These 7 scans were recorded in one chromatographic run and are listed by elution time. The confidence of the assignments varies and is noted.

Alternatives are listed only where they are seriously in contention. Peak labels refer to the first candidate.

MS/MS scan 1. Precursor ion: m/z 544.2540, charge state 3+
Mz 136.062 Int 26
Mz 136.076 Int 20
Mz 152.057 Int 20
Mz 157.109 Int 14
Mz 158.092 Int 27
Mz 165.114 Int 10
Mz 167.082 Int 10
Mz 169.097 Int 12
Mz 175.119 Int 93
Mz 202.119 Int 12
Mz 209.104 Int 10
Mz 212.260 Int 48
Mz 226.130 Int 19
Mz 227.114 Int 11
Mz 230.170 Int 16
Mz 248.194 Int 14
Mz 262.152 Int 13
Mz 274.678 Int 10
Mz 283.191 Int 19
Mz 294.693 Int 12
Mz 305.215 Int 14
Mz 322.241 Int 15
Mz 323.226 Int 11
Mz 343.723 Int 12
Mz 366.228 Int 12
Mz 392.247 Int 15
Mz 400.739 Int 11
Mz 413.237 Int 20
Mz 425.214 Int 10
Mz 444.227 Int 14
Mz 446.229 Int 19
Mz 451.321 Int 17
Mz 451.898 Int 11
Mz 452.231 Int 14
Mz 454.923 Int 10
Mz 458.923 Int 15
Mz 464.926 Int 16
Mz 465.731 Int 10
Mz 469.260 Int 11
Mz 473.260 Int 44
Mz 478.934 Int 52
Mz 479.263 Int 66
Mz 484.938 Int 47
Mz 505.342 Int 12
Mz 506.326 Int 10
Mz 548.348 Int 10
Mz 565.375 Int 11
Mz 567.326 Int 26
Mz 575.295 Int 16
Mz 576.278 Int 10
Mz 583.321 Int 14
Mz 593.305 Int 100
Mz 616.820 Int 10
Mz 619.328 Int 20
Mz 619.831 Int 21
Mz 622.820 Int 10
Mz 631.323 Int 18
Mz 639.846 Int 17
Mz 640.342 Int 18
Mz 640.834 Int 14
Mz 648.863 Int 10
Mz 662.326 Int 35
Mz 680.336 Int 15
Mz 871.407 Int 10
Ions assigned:
ion	m/z
imm Y	136.076
y1-H2O	157.109
y1-NH3	158.092
y1	175.119
y2	262.152
b2++	274.678
tag ion	305.215
b1	392.247
y3	425.214
b2	548.348
y5-H2O	575.295
y5-NH3	576.278
y5	593.305
y6-H3PO4	662.326
Match: [TMTpro]-SRS[Phospho]RS[Phospho]PAYSR
Probability correct: 99%
Not ruled out: none
Formula: C55[13C]7H106N20[15N]2O25P2
Precursor error: +3.2 ppm
Explained intensity: 30%

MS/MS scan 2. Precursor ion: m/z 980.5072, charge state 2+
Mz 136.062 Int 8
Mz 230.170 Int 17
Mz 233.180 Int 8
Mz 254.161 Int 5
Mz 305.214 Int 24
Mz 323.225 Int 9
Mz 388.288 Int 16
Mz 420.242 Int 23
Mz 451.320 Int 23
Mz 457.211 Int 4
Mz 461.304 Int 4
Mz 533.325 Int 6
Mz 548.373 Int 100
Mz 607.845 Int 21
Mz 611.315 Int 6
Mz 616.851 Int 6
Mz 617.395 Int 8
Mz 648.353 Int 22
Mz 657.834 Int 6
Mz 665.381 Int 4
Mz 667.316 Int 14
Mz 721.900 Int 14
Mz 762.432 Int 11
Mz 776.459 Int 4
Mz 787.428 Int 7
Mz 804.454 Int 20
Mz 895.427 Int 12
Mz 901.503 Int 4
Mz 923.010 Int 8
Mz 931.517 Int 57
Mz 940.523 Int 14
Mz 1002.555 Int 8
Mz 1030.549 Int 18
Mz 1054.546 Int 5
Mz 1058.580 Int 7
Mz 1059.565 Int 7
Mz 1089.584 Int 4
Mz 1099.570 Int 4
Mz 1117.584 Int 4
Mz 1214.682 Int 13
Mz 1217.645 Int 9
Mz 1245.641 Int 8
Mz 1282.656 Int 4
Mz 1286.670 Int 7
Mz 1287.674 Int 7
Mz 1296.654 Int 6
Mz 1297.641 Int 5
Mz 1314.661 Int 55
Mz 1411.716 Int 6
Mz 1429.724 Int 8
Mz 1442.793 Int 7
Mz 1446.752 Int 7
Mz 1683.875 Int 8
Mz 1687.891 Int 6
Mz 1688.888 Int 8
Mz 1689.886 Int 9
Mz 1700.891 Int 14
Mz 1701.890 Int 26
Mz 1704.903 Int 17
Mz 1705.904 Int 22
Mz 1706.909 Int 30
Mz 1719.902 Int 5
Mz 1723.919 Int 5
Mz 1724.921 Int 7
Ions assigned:
ion	m/z
tag ion	305.214
b1	420.242
y1	451.320
y2	548.373
y3-H3PO4	617.395
y5++	657.834
y7-H3PO4++	721.900
precursor-H3PO4++	931.517
a5	1217.645
b5	1245.641
y5-H2O	1296.654
y5-NH3	1297.641
y5	1314.661
y6	1411.716
y7-H3PO4	1442.793
Match: [TMTpro]-DEPS[Phospho]K[TMTpro]S[Phospho]PK[TMTpro]
Probability correct: 99%
Not ruled out: none
Formula: C61[13C]21H139N13[15N]6O30P2
Precursor error: +3.1 ppm
Explained intensity: 42%

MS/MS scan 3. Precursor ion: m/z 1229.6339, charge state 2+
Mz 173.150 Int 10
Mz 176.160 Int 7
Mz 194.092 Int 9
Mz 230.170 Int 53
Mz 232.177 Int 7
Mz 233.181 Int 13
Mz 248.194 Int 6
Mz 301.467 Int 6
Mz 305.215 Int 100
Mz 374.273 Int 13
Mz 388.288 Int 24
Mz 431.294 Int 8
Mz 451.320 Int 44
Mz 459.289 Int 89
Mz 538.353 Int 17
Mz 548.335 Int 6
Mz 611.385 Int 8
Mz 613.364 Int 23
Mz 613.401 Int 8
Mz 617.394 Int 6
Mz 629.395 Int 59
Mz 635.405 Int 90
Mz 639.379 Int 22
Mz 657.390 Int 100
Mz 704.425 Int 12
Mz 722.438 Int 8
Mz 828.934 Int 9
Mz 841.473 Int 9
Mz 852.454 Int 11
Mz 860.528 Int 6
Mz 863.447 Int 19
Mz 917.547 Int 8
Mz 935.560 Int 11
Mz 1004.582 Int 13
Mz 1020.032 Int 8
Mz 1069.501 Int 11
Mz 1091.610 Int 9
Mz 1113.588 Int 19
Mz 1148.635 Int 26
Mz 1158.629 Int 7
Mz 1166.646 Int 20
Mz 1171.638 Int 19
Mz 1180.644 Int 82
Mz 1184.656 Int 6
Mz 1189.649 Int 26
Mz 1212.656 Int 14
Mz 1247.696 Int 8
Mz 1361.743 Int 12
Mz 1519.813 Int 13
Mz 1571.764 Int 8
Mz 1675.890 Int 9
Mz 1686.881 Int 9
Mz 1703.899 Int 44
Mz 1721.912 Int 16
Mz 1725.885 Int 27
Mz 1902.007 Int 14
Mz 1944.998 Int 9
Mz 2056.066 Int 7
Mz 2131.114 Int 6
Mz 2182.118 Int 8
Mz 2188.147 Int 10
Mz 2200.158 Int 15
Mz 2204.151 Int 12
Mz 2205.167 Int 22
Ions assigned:
ion	m/z
tag ion	305.215
a1	374.273
a2	431.294
y1	451.320
b2	459.289
y2	538.353
y3-H2O	617.394
a4	629.395
y3	635.405
b4-H2O	639.379
b4	657.390
y4-H3PO4	704.425
b15++	828.934
b6	841.473
y15-H3PO4++	852.454
y5-H3PO4	860.528
b16-H3PO4++	863.447
y6-H3PO4	917.547
y7-H3PO4	1004.582
y8-H3PO4	1091.610
b9	1113.588
y9-H3PO4	1148.635
precursor-H3PO4++	1180.644
a10	1184.656
b10	1212.656
y10-H3PO4	1247.696
y11-H3PO4	1361.743
y13-H3PO4	1519.813
y15-H3PO4	1703.899
b16-H3PO4	1725.885
y17-H3PO4	1902.007
Match: [TMTpro]-PGPTPSGTNVGSSGRS[Phospho]PSK[TMTpro]
Probability correct: 98%
Not ruled out: none
Formula: C88[13C]14H171N26[15N]4O37P
Precursor error: +0.9 ppm
Explained intensity: 68%

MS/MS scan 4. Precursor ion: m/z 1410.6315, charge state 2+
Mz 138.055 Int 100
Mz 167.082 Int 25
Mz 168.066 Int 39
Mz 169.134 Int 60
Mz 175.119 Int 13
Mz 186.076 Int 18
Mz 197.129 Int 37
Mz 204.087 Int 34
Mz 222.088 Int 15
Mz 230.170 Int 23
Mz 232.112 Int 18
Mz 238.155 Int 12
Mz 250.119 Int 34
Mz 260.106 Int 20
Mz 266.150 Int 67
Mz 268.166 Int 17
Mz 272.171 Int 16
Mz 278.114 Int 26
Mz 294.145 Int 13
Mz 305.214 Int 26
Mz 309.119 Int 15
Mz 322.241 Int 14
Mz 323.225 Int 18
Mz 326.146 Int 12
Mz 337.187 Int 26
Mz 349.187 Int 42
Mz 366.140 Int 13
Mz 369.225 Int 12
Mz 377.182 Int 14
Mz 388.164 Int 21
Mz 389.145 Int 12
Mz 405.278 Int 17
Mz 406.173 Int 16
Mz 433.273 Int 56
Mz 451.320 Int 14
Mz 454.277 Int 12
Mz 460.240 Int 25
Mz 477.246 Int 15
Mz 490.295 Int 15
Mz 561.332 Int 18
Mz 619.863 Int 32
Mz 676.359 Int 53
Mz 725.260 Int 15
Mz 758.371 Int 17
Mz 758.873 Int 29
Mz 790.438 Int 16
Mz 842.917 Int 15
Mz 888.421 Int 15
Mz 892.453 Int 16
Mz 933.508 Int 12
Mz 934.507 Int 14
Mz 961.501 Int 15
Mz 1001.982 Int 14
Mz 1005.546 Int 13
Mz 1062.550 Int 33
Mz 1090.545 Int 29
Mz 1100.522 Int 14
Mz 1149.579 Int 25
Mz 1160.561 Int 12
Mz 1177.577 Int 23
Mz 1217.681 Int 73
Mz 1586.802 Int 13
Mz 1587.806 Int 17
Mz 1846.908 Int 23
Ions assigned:
ion	m/z
tag ion	305.214
a1	405.278
b1	433.273
y5	460.240
b2	490.295
b3	561.332
b4	676.359
a6	933.508
b6	961.501
a7	1062.550
b7	1090.545
a8	1149.579
b8-NH3	1160.561
b8	1177.577
Match: [TMTpro]-QGADREESPM[Oxidation]TGVC[Carbamidomethyl]VQQS[Phospho]PVASS
Probability correct: 90%
Not ruled out: none
Formula: C104[13C]7H184N31[15N]2O46PS2
Precursor error: +2.0 ppm
Explained intensity: 23%

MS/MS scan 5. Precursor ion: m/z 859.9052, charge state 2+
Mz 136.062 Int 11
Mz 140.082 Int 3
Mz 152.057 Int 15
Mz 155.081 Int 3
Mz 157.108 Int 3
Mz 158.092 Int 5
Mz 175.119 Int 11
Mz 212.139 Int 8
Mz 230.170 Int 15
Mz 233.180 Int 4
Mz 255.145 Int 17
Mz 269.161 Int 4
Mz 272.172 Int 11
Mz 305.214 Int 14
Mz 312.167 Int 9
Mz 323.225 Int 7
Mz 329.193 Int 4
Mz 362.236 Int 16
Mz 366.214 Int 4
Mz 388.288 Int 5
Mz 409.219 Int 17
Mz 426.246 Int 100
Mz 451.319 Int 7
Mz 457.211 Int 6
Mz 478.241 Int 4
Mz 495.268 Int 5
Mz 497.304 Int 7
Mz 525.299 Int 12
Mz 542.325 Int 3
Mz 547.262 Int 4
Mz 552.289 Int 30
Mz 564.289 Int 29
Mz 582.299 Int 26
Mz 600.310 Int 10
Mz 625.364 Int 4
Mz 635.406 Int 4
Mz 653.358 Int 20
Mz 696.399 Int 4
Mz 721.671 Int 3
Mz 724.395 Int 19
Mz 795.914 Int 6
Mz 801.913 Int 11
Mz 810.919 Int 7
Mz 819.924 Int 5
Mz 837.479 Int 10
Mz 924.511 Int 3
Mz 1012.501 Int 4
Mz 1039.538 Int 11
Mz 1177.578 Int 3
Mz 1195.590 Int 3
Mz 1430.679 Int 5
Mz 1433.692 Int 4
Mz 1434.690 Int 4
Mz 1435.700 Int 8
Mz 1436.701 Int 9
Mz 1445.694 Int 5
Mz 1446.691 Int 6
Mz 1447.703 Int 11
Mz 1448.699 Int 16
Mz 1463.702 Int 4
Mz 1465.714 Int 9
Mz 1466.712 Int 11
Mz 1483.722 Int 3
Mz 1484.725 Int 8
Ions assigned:
ion	m/z
internal-PG	155.081
y1-H2O	157.108
y1-NH3	158.092
y1	175.119
y2-NH3	255.145
y2	272.172
tag ion	305.214
y3-NH3	312.167
y3	329.193
b1	362.236
y4-NH3	409.219
y4	426.246
y5-H3PO4	495.268
a2	497.304
b2	525.299
y6-H3PO4	582.299
a3	625.364
b3	653.358
a4	696.399
b4	724.395
precursor-H3PO4++	810.919
b5	837.479
b6	924.511
b7	1039.538
b9-H3PO4	1195.590
Match: [TMTpro]-GYQALSDSS[Phospho]PGPR
Probability correct: 98%
Not ruled out: none
Formula: C64[13C]7H113N18[15N]2O27P
Precursor error: -2.3 ppm
Explained intensity: 53%

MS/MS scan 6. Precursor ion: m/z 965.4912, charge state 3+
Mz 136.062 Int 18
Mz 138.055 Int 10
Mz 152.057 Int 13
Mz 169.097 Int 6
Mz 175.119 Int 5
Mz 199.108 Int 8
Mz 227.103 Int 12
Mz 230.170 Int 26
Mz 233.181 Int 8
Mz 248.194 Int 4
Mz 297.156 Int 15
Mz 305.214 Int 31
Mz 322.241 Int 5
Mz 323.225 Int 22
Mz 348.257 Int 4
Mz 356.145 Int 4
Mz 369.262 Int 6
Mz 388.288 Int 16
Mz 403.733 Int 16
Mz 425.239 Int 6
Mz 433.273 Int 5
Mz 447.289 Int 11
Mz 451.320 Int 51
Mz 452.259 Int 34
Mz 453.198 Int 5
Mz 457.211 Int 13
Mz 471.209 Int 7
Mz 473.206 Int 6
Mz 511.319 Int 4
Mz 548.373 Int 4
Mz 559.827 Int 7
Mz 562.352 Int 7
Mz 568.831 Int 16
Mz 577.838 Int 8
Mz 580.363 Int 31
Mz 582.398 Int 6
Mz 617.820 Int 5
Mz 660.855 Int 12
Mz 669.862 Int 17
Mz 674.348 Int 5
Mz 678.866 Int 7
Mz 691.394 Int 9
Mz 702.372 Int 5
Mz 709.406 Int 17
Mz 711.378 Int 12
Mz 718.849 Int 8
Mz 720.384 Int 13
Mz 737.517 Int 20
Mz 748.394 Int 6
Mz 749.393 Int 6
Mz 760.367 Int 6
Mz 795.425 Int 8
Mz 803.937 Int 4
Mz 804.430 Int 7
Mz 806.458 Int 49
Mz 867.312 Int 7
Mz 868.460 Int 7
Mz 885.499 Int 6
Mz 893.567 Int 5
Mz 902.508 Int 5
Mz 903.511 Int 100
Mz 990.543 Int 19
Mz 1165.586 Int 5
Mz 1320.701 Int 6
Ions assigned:
ion	m/z
internal-PA	169.097
internal-TP	199.108
internal-PE	227.103
internal-PAQ	297.156
tag ion	305.214
internal-PEE	356.145
b1++	369.262
y4++	403.733
b3-H3PO4++	447.289
y1	451.320
y5++	452.259
internal-PPEE	453.198
b4-H3PO4++	511.319
y2-H2O	562.352
b5-H3PO4++	568.831
y2	580.363
b5++	617.820
b7-H3PO4++	669.862
y3-H2O	691.394
y3	709.406
b7++	718.849
b8-H3PO4++	720.384
b1	737.517
b8-H2O++	760.367
b10-H3PO4++	804.430
y4	806.458
b11-H3PO4++	868.460
y5-H2O	885.499
b3-H3PO4	893.567
y5	903.511
y6	990.543
Match: [TMTpro]-K[TMTpro]SS[Phospho]QDSDTPAQASPPEEK[TMTpro]
Probability correct: 80%
Not ruled out: [TMTpro]-K[TMTpro]S[Phospho]SQDSDTPAQASPPEEK[TMTpro] (20%)

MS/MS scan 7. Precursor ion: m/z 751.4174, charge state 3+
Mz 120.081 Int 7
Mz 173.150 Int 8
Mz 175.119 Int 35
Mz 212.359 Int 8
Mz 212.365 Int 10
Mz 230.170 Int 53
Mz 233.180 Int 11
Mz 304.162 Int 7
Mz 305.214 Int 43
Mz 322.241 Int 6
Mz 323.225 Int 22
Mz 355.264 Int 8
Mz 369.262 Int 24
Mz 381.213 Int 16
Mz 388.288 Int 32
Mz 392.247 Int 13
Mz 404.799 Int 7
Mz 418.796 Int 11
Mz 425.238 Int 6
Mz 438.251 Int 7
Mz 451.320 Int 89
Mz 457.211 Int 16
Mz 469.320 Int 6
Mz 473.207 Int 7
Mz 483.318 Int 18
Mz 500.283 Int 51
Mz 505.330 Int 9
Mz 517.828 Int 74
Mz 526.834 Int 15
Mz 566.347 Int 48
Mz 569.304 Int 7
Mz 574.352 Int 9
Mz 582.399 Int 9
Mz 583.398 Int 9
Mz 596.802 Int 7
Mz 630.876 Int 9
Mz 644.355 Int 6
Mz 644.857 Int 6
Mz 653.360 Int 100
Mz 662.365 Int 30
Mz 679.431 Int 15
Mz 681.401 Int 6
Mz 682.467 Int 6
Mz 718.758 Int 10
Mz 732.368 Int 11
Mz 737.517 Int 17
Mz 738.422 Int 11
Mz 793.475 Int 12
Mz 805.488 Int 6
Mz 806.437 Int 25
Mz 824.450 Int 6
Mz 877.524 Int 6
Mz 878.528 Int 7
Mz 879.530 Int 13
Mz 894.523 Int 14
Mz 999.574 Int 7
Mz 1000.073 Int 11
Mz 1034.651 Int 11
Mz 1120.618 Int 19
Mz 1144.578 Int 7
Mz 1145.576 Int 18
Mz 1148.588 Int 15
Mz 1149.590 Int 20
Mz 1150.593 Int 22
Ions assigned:
ion	m/z
tag ion	305.214
b1++	369.262
b2++	418.796
y1	451.320
b3++	483.318
b4-H3PO4++	517.828
y2	566.347
b6-H3PO4++	630.876
y3	679.431
b7-H3PO4++	681.401
precursor-H3PO4+++	718.758
b1	737.517
b8-H3PO4++	738.422
y4	793.475
y5	894.523
b4-H3PO4	1034.651
y7	1120.618
Match: [TMTpro]-K[TMTpro]VES[Phospho]PETNIDK[TMTpro]
Probability correct: 99%
Not ruled out: none
Formula: C77[13C]21H166N17[15N]6O33P
Precursor error: +0.9 ppm
Explained intensity: 38%

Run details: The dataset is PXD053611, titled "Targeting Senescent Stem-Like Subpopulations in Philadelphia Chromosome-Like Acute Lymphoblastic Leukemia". The sample derives from Mus musculus. The study looks for mechanisms of therapeutic escape in CRLF2-rearranged Ph-like acute lymphoblastic leukemia patient-derived xenografts treated in vivo with the JAK inhibitor ruxolitinib. Leukemia cells harvested at five treatment timepoints from two xenograft models were combined in one TMT16 phosphoproteomics pool. The pool was fractionated, and each run is one fraction. Recorded for this sample: run type: fraction series; material: leukemia cells from xenograft; health: CRLF2-rearranged Ph-like B-cell acute lymphoblastic leukemia; treatment: ruxolitinib in vivo; extract: TiO2 phosphopeptide enrichment; mixed channels: ruxolitinib 0, 3, 7, 28, 56 days in two xenograft models; fraction: 19. The protein sample was treated with trypsin for digestion. Acquired on Q Exactive HF with HCD.